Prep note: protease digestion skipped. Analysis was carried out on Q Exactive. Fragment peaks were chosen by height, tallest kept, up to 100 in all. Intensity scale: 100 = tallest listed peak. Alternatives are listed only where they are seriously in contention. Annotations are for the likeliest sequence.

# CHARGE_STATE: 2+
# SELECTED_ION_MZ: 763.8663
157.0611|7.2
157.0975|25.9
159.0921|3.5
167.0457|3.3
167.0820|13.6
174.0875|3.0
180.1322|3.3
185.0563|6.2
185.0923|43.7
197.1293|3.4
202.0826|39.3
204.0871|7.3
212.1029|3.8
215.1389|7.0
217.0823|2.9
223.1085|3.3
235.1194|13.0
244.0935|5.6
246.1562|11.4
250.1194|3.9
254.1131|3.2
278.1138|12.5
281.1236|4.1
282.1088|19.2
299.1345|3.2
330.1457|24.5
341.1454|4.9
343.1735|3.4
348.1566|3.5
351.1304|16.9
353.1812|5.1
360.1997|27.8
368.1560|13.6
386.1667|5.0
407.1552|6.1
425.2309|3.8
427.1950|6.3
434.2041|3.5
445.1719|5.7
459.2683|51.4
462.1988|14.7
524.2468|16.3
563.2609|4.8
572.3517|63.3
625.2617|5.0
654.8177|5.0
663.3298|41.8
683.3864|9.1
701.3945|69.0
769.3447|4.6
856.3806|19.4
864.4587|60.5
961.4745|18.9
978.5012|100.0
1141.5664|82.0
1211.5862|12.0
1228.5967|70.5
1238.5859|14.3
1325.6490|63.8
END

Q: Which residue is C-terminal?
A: That is alanine (A).

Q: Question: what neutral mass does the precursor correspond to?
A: Taking the proton mass 1.00728 off the m/z and then multiplying by 2 gives 1525.718 Da.

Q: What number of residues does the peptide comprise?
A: Number of residues: 13.

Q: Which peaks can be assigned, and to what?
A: y8 at 978.5012 | y9 at 1141.5664 | y10 at 1228.5967 | y6 at 701.3945 | y11 at 1325.6490 | y5 at 572.3517 | y7 at 864.4587 | y4 at 459.2683 | PS internal at 185.0923 | y11^2+ at 663.3298 | b2 at 202.0826 | y3 at 360.1997 | PS-CO internal at 157.0975 | PSY-H2O internal at 330.1457 | b3-NH3 at 282.1088 | y8-NH3 at 961.4745 | NPSY internal at 462.1988 | b4-H2O at 368.1560 | PS-H2O internal at 167.0820 | YN internal at 278.1138 | y2 at 246.1562 | y6-H2O at 683.3864 | b2-NH3 at 185.0563 | NYE internal at 407.1552 | y11-NH3^2+ at 654.8177 | b4 at 386.1667 | PSYNY internal at 625.2617 | b3-H2O at 281.1236 | YN-CO internal at 250.1194 | NP internal at 212.1029 | PSY internal at 348.1566 | y3-NH3 at 343.1735 | b3 at 299.1345 | a2 at 174.0875

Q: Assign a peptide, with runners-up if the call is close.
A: SNPSYNYEIVNRA
P(correct): 0.99
Next best: none in contention

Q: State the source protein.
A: Cytoplasmic dynein 1 heavy chain 1 (Dync1h1, Q9JHU4, Mus musculus), residues 3371 to 3383.

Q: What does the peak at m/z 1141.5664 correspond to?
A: m/z 1141.5664 is identified as y9, representing the last 9 residues (YNYEIVNRA), charge 1+.